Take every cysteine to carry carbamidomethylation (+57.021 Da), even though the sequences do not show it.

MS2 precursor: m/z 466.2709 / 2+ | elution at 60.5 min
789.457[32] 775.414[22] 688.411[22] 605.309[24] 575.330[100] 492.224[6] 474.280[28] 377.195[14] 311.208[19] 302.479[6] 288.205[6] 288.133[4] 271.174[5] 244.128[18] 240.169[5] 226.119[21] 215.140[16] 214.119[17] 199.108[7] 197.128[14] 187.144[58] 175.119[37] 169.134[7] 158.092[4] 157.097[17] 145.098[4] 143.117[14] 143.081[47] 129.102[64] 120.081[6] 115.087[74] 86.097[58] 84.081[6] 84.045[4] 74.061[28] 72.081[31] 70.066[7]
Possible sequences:
1. AATLTWLR | almost certain
Modifications: none
Cleavages seen: 6 of 7
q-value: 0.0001
Measured neutral mass: 930.527 Da
Order not shown by the fragments: none
Peak labels: y4+ (575.330); a2+ (115.087); internal TL-CO (187.144); L/I immonium (86.097); b2+ (143.081); y1+ (175.119); y6+ (789.457); T immonium (74.061); y3+ (474.280); y5+ (688.411); b3-H2O+ (226.119); b3+ (244.128); internal TL (215.140); internal TL-H2O (197.128); y2+ (288.205); y2-NH3+ (271.174); y1-NH3+ (158.092); internal TW (288.133)
Likely also present: GVGLLDMAR (2+), giving b2+ (157.097); b3+ (214.119); y3+ (377.195); y4+ (492.224); y5+ (605.309); y7+ (775.414)

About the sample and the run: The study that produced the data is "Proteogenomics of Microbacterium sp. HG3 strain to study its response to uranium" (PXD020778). Sample organism: Microbacterium sp. Sample conditions: strain: HG3. Protease used: trypsin. The data come from Q Exactive HF.